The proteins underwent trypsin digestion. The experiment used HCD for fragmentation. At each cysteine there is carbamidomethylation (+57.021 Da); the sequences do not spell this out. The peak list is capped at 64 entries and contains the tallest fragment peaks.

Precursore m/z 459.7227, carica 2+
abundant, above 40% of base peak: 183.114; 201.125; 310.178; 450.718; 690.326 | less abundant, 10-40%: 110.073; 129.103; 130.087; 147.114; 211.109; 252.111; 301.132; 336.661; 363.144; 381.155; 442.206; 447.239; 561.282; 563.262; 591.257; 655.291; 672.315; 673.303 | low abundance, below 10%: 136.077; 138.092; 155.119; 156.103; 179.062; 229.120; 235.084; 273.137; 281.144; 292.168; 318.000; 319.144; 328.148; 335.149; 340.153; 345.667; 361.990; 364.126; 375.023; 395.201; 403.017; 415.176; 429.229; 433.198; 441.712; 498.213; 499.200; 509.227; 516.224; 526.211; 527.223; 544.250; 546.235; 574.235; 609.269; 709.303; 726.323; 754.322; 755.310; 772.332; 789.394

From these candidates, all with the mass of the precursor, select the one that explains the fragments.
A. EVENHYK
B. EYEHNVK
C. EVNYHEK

Option A. Matched b and y ions stand at 12 for A, 4 for B and 7 for C.

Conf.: very strong, 99%
Fragment matches: 147.11 (y1), 310.18 (y2), 447.24 (y3), 561.28 (y4), 281.14 (y4++), 690.33 (y5), 345.67 (y5++), 789.39 (y6), 395.20 (y6++), 229.12 (b2), 609.27 (b5), 772.33 (b6), 129.10 (y1-H2O), 130.09 (y1-NH3), 292.17 (y2-H2O), 429.23 (y3-H2O), 544.25 (y4-NH3), 672.32 (y5-H2O), 673.30 (y5-NH3), 336.66 (y5-H2O++), 211.11 (b2-H2O), 340.15 (b3-H2O), 591.26 (b5-H2O), 754.32 (b6-H2O), 755.31 (b6-NH3), 201.13 (a2), 450.72 (prec-H2O++), 252.11 (int. NH), 273.14 (int. HY-CO), 301.13 (int. HY), 363.14 (int. ENH-H2O), 381.16 (int. ENH), 415.18 (int. NHY), 110.07 (imm H), 136.08 (imm Y)